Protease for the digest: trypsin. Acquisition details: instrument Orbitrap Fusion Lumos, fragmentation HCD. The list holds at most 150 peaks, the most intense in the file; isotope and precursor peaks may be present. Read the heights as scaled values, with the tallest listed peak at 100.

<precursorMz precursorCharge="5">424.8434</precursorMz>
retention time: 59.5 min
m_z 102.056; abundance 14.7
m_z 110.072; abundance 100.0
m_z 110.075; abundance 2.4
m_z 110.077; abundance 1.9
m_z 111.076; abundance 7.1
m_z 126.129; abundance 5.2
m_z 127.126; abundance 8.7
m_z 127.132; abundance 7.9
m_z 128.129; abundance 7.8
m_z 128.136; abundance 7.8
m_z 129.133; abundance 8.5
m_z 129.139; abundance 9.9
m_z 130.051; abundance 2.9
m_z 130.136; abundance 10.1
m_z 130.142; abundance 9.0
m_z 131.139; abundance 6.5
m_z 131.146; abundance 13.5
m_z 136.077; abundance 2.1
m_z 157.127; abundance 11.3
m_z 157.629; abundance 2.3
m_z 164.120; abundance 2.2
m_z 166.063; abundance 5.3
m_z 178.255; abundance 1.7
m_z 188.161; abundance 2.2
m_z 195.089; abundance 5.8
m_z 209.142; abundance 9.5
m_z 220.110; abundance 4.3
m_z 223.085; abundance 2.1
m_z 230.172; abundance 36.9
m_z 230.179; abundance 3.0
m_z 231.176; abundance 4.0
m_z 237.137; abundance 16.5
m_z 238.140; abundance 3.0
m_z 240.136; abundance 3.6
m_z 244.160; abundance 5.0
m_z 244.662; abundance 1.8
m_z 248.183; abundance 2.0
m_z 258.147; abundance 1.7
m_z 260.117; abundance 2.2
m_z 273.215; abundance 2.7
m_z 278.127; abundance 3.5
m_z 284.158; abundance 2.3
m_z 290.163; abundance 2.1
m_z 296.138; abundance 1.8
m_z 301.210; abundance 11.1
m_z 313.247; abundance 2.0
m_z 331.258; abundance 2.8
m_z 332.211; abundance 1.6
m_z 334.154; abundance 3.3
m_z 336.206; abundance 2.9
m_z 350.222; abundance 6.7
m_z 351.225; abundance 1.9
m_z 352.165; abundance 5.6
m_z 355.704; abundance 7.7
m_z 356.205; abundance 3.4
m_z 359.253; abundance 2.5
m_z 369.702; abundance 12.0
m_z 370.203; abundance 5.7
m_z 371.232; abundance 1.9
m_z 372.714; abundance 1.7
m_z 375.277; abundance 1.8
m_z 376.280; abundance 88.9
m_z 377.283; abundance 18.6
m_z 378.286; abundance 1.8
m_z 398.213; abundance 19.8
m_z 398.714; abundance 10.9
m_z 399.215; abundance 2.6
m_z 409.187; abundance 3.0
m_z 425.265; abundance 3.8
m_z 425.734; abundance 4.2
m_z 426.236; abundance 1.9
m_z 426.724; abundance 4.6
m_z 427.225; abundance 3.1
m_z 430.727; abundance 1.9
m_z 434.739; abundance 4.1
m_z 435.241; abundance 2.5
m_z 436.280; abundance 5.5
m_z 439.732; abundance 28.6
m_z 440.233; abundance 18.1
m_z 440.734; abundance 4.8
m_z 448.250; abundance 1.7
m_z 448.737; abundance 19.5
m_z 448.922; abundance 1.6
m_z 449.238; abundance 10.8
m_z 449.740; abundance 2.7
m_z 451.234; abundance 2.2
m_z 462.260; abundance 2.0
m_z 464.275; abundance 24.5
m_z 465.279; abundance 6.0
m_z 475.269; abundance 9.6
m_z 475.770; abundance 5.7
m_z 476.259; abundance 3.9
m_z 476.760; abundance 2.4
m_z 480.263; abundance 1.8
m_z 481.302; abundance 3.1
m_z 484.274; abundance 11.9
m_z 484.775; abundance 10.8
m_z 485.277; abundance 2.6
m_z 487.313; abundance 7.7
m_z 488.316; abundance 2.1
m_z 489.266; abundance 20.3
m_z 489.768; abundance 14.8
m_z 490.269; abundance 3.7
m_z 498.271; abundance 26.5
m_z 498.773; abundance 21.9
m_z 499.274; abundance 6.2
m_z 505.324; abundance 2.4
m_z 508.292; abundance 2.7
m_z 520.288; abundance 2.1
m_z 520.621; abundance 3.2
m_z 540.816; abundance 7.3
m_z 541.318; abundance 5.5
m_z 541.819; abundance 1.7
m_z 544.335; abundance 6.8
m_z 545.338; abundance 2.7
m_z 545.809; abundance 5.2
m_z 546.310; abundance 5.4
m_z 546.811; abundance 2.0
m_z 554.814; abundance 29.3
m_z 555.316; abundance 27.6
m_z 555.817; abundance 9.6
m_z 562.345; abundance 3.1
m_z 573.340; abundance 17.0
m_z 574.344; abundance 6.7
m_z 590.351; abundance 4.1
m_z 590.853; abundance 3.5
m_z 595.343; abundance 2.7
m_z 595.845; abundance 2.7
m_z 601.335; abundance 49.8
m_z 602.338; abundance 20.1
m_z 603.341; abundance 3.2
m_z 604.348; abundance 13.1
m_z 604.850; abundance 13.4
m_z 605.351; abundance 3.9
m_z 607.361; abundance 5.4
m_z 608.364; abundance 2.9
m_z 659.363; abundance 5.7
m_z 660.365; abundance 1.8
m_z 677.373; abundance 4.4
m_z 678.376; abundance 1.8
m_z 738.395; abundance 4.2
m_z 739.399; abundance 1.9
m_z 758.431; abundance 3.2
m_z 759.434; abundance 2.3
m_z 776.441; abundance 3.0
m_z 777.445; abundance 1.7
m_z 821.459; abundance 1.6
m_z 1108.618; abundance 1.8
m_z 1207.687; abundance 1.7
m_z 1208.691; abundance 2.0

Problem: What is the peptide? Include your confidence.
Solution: [TMT6plex]-AYHHGTVLVHVDGEK[TMT6plex] [99%]

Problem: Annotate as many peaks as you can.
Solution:
mz,ion
102.056,imm. E
110.072,imm. H
111.076,imm. H 13C
126.129,tag reporter
127.126,tag reporter
127.132,tag reporter
128.129,tag reporter
128.136,tag reporter
129.133,tag reporter
129.139,tag reporter
130.136,tag reporter
130.142,tag reporter
131.139,tag reporter
131.146,tag reporter
136.077,imm. Y
195.089,int(HG)
209.142,int(VH-CO)
230.172,tag ion
231.176,tag ion 13C
237.137,int(VH)
238.140,int(VH) 13C
240.136,int(GTV-H2O)
244.160,y(2)-H2O++
244.662,y(2)-H2O++ 13C
258.147,int(GTV)
273.215,a(1)+
278.127,int(HGT-H2O)
296.138,int(HGT)
301.210,b(1)+
336.206,int(VHV)
350.222,int(LVH)
351.225,int(LVH) 13C
352.165,int(HVD)
359.253,y(1)-NH3+
369.702,b(4)++
370.203,b(4)++ 13C
371.232,int(GTVL)
376.280,y(1)+
377.283,y(1)+ 13C
378.286,y(1)+ 13C2
398.213,b(5)++
398.714,b(5)++ 13C
399.215,b(5)++ 13C2
409.187,int(HVDG)
436.280,a(2)+
439.732,b(6)-H2O++
440.233,b(6)-H2O++ 13C
440.734,b(6)-H2O++ 13C2
448.250,y(6)-H2O++
448.737,b(6)++
448.922,b(10)+++
449.238,b(6)++ 13C
449.740,b(6)++ 13C2
451.234,int(VHVD)
464.275,b(2)+
465.279,b(2)+ 13C
487.313,y(2)-H2O+
488.316,y(2)-H2O+ 13C
489.266,b(7)-H2O++
489.768,b(7)-H2O++ 13C
490.269,b(7)-H2O++ 13C2
498.271,b(7)++
498.773,b(7)++ 13C
499.274,b(7)++ 13C2
505.324,y(2)+
520.288,b(12)+++
520.621,b(12)+++ 13C
544.335,y(3)-H2O+
545.338,y(3)-H2O+ 13C
545.809,b(8)-H2O++
546.310,b(8)-H2O++ 13C
546.811,b(8)-H2O++ 13C2
554.814,b(8)++
555.316,b(8)++ 13C
555.817,b(8)++ 13C2
562.345,y(3)+
573.340,a(3)+
574.344,a(3)+ 13C
595.343,b(9)-H2O++
595.845,b(9)-H2O++ 13C
601.335,b(3)+
602.338,b(3)+ 13C
603.341,b(3)+ 13C2
604.348,b(9)++
604.850,b(9)++ 13C
605.351,b(9)++ 13C2
659.363,y(4)-H2O+
660.365,y(4)-H2O+ 13C
677.373,y(4)+
678.376,y(4)+ 13C
738.395,b(4)+
739.399,b(4)+ 13C
758.431,y(5)-H2O+
759.434,y(5)-H2O+ 13C
776.441,y(5)+
777.445,y(5)+ 13C
1108.618,b(8)+
1207.687,b(9)+
1208.691,b(9)+ 13C

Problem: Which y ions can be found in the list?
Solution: y1, y2, y3, y4 and y5.

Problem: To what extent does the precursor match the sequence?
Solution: From the calculated m/z, 424.8389, an error of +10.6 ppm follows.